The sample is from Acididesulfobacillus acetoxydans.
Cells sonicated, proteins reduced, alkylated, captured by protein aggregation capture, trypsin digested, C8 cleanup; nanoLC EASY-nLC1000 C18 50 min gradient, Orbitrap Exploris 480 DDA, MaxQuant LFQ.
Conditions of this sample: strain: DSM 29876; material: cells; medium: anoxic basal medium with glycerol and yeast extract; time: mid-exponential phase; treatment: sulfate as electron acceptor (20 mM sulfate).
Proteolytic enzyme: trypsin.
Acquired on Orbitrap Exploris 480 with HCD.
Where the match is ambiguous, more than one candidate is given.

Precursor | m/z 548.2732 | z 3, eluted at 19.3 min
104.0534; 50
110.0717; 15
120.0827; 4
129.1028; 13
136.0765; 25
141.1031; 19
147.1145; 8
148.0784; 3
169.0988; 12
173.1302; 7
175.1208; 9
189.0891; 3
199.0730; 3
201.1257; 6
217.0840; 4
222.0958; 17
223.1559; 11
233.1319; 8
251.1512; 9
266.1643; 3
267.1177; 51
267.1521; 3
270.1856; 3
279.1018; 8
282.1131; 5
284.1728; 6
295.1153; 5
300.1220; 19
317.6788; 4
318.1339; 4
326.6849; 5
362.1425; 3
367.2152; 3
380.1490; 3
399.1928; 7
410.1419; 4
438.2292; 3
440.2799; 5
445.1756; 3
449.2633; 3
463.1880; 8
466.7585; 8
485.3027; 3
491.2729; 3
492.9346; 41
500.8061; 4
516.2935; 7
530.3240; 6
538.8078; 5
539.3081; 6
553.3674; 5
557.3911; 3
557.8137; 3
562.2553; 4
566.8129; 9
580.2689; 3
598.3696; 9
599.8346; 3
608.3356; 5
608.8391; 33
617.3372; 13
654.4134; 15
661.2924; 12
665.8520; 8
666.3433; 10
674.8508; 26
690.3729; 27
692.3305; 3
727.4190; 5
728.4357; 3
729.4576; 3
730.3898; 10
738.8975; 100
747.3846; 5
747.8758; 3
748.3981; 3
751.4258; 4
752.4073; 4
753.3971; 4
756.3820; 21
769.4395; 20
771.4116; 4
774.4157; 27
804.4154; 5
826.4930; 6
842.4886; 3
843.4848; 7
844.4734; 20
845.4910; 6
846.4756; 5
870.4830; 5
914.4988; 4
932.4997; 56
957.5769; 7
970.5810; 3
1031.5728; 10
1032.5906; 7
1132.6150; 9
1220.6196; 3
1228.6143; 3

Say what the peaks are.
y1 +K at 147.1145; y2 +H at 284.1728; y3 +R at 440.2799; y4 +L at 553.3674; y5 +T at 654.4134; y6 +D at 769.4395; y7 +Y at 932.4997; y7^2 at 466.7585; y8 +V at 1031.5728; y8^2 at 516.2935; y9 +T at 1132.6150; y9^2 at 566.8129; y10^2 +T at 617.3372; y11^2 +D at 674.8508; y12^2 +Y at 756.3820; b2 +MY at 295.1153; b3 +D at 410.1419; y1-H2O at 129.1028; y2-H2O at 266.1643; y2-NH3 at 267.1521; y6-H2O at 751.4258; y6-NH3 at 752.4073; y7-H2O at 914.4988; y9-H2O^2 at 557.8137; y10-H2O^2 at 608.3356; y11-H2O^2 at 665.8520; y11-NH3^2 at 666.3433; y12-H2O^2 at 747.3846; y12-NH3^2 at 747.8758; a2 at 267.1177; TV-CO internal at 173.1302; DT-CO internal at 189.0891; DT-H2O internal at 199.0730; TV internal at 201.1257; DT internal at 217.0840; YD internal at 279.1018; DTT-H2O internal at 300.1220; DTT internal at 318.1339; YDT internal at 380.1490; immonium M at 104.0534; immonium H at 110.0717; immonium Y at 136.0765

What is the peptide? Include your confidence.
MYDTTVYDTLRHK (prob. 0.99)

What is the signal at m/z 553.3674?
The peak at m/z 553.3674 is the ion y4, which here means the last 4 residues (LRHK), charge 1+.

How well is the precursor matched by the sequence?
The error is +9.5 ppm, given a calculated m/z of 548.2680.

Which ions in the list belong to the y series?
y1, y2, y3, y4, y5, y6, y7, y8, y9, y10, y11 and y12.